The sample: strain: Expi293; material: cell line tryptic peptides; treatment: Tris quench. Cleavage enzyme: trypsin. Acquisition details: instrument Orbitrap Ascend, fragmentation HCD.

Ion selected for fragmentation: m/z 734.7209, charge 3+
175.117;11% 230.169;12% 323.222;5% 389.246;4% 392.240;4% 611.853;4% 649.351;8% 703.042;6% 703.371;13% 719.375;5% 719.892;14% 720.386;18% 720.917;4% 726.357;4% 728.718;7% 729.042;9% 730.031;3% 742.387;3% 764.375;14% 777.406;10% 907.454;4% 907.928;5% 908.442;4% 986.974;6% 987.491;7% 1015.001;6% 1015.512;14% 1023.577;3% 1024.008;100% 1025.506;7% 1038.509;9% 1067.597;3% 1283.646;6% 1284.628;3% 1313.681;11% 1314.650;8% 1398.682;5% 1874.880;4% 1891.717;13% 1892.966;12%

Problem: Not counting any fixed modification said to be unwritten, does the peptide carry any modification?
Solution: Yes (a TMTpro tag on the N-terminus and a TMTpro tag on K9).

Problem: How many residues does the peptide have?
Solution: Peptide length = 15 residues.

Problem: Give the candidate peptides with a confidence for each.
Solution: [+304.2071]-SAADDSEAK[+304.2071]SNELTR
Confidence: 90%

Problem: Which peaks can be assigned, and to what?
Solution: 175.117 [y1 +R]; 389.246 [y3 +LT]; 719.375 [y6 +SNE]; 611.853 [y8 2+ +AK[+304.2071]]; 719.892 [y10 2+ +SE]; 777.406 [y11 2+ +D]; 392.240 [b1 +[+304.2071]-S]; 649.351 [b4 +AAD]; 764.375 [b5 +D]; 742.387 [b9 2+]; 907.454 [b12 2+ +SNE]; 728.718 [parent-H2O 3+]; 729.042 [parent-NH3 3+]

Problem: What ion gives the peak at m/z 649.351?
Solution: Assignment for m/z 649.351: b4, i.e. the first 4 residues (SAAD), charge 1+.

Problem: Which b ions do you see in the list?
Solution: b1, b4, b5, b9 and b12.